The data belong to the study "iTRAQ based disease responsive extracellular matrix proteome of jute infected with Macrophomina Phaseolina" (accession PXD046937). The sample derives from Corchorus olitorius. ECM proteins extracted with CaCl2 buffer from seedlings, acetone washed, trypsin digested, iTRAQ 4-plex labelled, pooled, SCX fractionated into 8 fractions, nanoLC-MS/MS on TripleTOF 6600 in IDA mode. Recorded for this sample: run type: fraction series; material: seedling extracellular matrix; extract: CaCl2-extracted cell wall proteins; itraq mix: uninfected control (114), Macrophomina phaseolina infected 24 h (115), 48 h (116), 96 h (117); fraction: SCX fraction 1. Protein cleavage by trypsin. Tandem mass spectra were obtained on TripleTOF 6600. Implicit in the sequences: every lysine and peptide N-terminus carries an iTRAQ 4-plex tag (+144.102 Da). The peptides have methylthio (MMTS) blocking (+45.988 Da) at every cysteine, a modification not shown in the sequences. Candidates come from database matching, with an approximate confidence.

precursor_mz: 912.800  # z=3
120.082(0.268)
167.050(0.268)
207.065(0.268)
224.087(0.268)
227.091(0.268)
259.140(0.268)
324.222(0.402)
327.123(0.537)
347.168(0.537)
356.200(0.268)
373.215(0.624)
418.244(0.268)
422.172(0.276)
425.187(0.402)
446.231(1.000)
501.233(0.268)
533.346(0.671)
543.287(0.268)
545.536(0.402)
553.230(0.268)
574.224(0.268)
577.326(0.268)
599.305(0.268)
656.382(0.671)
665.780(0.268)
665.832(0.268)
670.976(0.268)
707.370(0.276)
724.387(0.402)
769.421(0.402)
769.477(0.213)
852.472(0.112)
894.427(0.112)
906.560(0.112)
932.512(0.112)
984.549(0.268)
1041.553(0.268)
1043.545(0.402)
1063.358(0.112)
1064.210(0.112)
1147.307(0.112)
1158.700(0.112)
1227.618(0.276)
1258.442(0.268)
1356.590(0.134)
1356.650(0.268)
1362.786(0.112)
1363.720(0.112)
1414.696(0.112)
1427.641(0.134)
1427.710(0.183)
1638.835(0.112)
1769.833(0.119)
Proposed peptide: SDVPIITPNDLAEADGFIFGFPTR
Est. probability: 99%
Modified residues: only the fixed ones; Monoisotopic mass: 2735.3928 Da; Backbone bonds with an ion: 12 of 23; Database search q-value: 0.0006; Source protein: NAD(P)H dehydrogenase (quinone) (COLO4_09525, A0A1R3KBT2); Observed mass: 2735.378 Da
Ions assigned: [(120.082, "F immonium"), (259.140, "y2-NH3"), (347.168, "b2"), (356.200, "y3-NH3"), (373.215, "y3"), (418.244, "a3"), (446.231, "b3"), (543.287, "b4"), (656.382, "b5"), (724.387, "y6"), (984.549, "y8"), (1041.553, "y9"), (1227.618, "y11"), (1356.650, "y12"), (1363.720, "b12-NH3"), (1427.710, "y13"), (1769.833, "y16")]